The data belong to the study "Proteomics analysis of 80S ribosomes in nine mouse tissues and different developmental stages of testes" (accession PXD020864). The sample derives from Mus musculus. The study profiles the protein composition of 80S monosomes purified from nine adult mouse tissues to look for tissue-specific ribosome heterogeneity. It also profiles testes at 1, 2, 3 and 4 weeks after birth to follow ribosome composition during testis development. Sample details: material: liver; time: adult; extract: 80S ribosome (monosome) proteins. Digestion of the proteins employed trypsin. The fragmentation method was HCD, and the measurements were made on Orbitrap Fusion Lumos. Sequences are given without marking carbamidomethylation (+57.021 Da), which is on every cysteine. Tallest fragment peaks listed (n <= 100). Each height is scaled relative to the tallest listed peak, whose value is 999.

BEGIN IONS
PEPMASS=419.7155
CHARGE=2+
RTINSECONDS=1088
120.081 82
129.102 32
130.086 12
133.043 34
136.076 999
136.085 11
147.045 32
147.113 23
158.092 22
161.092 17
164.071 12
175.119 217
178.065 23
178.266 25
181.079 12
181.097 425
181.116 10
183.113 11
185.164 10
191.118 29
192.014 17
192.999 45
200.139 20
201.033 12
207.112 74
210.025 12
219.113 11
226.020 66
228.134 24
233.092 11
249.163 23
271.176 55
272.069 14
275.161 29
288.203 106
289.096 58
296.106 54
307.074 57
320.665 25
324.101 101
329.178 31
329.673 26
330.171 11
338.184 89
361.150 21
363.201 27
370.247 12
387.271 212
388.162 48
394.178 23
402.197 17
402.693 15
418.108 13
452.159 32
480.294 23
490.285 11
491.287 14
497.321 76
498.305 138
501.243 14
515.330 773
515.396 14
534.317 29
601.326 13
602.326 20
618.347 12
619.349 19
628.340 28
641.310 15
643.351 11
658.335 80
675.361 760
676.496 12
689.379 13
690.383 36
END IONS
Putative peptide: YCAGLVR
P(correct): 80%
Alternatives: YCAGVLR, probability 5%
These differ by one swap of neighbours.
Measured neutral mass: 837.416 Da
Ions assigned, assuming the first:
136.076,immonium Y
515.330,y5
675.361,y6
175.119,y1
387.271,y3
498.305,y5-NH3
324.101,b2
338.184,y6++
658.335,y6-NH3
289.096,internal-CAG
296.106,a2
133.043,immonium C(cam)
452.159,b4
329.673,y6-NH3++
158.092,y1-NH3
370.247,y3-NH3